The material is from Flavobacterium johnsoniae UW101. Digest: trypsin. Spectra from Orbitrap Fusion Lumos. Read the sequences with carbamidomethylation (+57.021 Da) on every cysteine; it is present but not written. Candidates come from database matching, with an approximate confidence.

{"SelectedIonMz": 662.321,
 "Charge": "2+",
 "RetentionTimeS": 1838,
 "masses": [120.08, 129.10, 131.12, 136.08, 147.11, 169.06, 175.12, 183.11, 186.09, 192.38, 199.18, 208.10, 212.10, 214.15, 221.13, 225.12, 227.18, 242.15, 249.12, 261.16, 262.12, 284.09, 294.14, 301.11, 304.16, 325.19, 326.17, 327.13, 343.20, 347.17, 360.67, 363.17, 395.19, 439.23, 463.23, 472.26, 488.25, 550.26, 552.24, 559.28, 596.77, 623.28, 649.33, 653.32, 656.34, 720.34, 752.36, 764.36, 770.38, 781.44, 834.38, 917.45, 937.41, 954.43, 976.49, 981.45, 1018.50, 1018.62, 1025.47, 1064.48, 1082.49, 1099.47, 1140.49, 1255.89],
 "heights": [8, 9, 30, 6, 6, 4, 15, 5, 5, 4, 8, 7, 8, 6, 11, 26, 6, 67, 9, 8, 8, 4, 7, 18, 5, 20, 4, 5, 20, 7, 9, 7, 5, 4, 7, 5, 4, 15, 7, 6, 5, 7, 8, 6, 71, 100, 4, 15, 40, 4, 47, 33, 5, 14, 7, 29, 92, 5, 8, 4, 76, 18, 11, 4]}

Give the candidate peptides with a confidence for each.
LQTFNPATM(ox)ER (0.99)

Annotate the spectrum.
y6 (720.34), y9-CH4SO (1018.50), y9 (1082.49), y6-CH4SO (656.34), b2 (242.15), y7 (834.38), y7-CH4SO (770.38), y8-CH4SO (917.45), y8 (981.45), b2-NH3 (225.12), b3 (343.20), b3-H2O (325.19), y1 (175.12), int. TF-CO (221.13), int. TF (249.12), y6²⁺ (360.67), int. FN (262.12), int. NP (212.10), F immonium (120.08), y4 (552.24), int. TFN (363.17), y5 (623.28), prec-H2O²⁺ (653.32), a2 (214.15), y5-CH4SO (559.28), y10-H2O²⁺ (596.77), b4-H2O (472.26), y2 (304.16), b3-NH3 (326.17), y9-H2O (1064.48), y4-CH4SO (488.25)

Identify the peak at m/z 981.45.
Ion: y8. m/z: 981.45. Corresponds to the last 8 residues (FNPATMER), charge 1+.